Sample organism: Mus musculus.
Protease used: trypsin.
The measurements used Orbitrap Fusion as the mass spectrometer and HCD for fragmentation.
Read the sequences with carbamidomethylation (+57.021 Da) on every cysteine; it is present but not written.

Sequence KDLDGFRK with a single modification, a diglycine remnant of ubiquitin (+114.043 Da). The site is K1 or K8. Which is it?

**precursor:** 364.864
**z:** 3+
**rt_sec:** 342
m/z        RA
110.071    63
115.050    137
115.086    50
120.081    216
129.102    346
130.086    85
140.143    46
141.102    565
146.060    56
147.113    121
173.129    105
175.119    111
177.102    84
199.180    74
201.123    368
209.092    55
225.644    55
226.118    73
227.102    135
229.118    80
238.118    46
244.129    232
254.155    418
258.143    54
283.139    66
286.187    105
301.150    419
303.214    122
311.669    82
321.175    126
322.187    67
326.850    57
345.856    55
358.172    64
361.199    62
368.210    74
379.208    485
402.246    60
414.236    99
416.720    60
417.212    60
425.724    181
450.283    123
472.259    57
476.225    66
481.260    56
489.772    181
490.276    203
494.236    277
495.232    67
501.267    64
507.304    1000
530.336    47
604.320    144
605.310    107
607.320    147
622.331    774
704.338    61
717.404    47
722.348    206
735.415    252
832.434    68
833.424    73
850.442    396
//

The peptide is K[GG]DLDGFRK, with the modification on K1. Placement on K1 fits y4(2+) at 254.155, y4 at 507.304 and y5 at 622.331; placement on K8 does not.

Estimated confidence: 99%
Labelled peaks:
m/z 507.304: y4
m/z 622.331: y5
m/z 254.155: y4(2+)
m/z 850.442: y7
m/z 201.123: int DL-28
m/z 129.102: y1-18
m/z 735.415: y6
m/z 120.081: imm(F)
m/z 490.276: y4-17
m/z 425.724: y7(2+)
m/z 604.320: y5-18
m/z 450.283: y3
m/z 303.214: y2
m/z 147.113: y1
m/z 605.310: y5-17
m/z 286.187: y2-17
m/z 130.086: y1-17
m/z 311.669: y5(2+)
m/z 229.118: int DL
m/z 368.210: y6(2+)
m/z 832.434: y7-18
m/z 476.225: int DGFR
m/z 358.172: b2
m/z 361.199: int GFR
m/z 416.720: y7-18(2+)
m/z 417.212: y7-17(2+)
m/z 225.644: y3(2+)
m/z 717.404: y6-18